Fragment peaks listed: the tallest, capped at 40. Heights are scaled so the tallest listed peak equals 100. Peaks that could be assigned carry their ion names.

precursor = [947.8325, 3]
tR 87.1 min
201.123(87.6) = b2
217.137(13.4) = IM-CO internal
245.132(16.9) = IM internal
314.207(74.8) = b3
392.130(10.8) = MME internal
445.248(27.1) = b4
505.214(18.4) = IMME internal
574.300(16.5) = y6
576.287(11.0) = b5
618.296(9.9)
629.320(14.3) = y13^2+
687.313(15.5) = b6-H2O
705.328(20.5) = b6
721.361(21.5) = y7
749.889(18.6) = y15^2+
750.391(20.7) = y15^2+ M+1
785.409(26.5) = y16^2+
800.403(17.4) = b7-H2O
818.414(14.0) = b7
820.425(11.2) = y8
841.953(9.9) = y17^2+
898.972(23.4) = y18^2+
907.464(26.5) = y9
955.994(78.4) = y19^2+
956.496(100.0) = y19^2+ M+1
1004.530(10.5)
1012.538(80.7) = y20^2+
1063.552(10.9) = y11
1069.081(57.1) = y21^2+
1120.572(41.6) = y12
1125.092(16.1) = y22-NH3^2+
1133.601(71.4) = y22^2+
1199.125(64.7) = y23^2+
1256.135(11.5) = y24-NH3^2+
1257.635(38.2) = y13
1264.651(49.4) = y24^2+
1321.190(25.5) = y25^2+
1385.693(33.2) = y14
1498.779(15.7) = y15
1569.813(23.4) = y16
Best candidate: TVIMMELINNIAIQHGGVSVFGGVGER (confident)
PTMs: none
Molecular formula: C124H205N35O37S2
Calculated mass: 2840.4677 Da
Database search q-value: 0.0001
From protein: ATP synthase subunit beta (atpD, P26527)
Taxon: Synechocystis sp.
Precursor neutral mass: 2840.476 Da

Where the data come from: Derived from Synechocystis sp. PCC 6803 substr. GT-S. Experimental condition: treatment: BS3 chemical cross-linking. Protease for the digest: trypsin. Instrument: Q Exactive HF.